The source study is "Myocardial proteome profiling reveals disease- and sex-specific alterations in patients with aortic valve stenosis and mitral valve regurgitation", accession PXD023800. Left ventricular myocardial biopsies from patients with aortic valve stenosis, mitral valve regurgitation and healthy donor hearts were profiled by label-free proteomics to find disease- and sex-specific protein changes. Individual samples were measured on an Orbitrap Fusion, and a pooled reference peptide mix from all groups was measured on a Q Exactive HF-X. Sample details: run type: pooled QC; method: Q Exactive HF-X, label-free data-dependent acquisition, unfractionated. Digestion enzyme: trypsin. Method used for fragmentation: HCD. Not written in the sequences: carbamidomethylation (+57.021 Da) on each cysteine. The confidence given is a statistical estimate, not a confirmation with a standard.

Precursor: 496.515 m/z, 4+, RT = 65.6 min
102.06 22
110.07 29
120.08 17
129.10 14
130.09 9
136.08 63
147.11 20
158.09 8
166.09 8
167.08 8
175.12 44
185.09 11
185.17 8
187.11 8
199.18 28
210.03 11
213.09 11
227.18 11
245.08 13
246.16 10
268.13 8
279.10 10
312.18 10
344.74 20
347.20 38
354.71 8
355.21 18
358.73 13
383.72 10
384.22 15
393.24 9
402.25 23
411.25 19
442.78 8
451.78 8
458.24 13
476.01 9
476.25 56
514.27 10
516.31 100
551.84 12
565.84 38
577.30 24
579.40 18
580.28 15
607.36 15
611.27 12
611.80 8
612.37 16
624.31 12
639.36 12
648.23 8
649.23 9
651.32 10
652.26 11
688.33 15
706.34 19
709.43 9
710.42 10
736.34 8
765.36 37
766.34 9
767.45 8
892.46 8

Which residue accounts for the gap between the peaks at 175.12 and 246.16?
The difference is 71.04, which corresponds to alanine (A), residue mass 71.04.

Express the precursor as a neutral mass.
1982.031 Da, from (m/z − 1.00728) × 4.

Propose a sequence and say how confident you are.
LVRPLHSVEVM[+15.9949]ETETAR - 99%

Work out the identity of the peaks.
102.06 = imm(E), 110.07 = imm(H), 158.09 = y1-NH3, 175.12 = y1, 185.17 = a2, 187.11 = internal SV, 246.16 = y2, 347.20 = y3, 358.73 = b6^2, 393.24 = b7-H2O^2, 402.25 = b7^2, 442.78 = b8-H2O^2, 451.78 = b8^2, 458.24 = y4-H2O, 476.25 = y4, 516.31 = b9^2, 565.84 = b10^2, 577.30 = y5, 579.40 = b5, 639.36 = b11^2, 688.33 = y6-H2O, 706.34 = y6

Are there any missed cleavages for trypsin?
None were missed.

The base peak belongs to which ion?
The m/z 516.31 peak is b9^2, meaning the first 9 residues (LVRPLHSVE), charge 2+.

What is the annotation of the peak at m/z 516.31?
m/z 516.31 is assigned as b9^2, that is, the first 9 residues (LVRPLHSVE), charge 2+.